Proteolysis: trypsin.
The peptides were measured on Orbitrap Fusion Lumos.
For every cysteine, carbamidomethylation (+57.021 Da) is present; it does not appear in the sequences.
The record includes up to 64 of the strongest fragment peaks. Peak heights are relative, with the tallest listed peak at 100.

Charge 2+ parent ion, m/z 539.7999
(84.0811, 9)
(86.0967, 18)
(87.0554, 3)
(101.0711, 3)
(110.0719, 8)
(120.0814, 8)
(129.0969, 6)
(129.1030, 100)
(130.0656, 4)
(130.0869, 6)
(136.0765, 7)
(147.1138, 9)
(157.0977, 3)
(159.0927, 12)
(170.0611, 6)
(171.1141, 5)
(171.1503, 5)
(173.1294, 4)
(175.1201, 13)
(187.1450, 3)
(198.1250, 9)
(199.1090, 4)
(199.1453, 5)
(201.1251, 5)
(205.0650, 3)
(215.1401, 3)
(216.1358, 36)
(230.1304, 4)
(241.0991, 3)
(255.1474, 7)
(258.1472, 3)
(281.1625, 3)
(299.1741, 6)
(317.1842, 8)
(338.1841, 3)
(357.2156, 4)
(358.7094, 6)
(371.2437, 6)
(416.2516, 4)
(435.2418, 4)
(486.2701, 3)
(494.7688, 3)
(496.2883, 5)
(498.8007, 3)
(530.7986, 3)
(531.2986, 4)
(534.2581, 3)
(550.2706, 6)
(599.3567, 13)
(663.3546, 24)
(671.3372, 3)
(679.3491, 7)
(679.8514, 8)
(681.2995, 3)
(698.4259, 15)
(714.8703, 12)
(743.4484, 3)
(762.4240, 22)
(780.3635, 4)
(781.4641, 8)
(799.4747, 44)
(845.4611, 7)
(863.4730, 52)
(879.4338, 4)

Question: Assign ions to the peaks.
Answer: y7 = 863.4730, y7-CH4SO = 799.4747, b2 = 216.1358, y5 = 663.3546, y6 = 762.4240, imm(L/I) = 86.0967, y6-CH4SO = 698.4259, y5-CH4SO = 599.3567, y1 = 175.1201, imm(K-NH3) = 84.0811, b2-H2O = 198.1250, b3 = 317.1842, y7-H2O = 845.4611, y4 = 550.2706, b3-H2O = 299.1741, y3-CH4SO = 371.2437, y8(2+) = 496.2883, y3 = 435.2418, b4 = 416.2516, b2-NH3 = 199.1090, parent-H2O(2+) M+1 = 531.2986, parent-H2O(2+) = 530.7986, y4-CH4SO = 486.2701

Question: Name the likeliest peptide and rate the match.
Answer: {"SKTVLDM[+15.9949]LR": "secure, 99%"}

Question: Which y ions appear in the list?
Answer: y1, y3, y4, y5, y6, y7 and y8.

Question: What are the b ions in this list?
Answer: b2, b3 and b4.

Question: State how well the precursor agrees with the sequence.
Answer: Computed m/z 539.7999, giving 0.0 ppm error.

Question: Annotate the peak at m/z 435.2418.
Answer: For m/z 435.2418, the assignment is y3: the last 3 residues (MLR), charge 1+.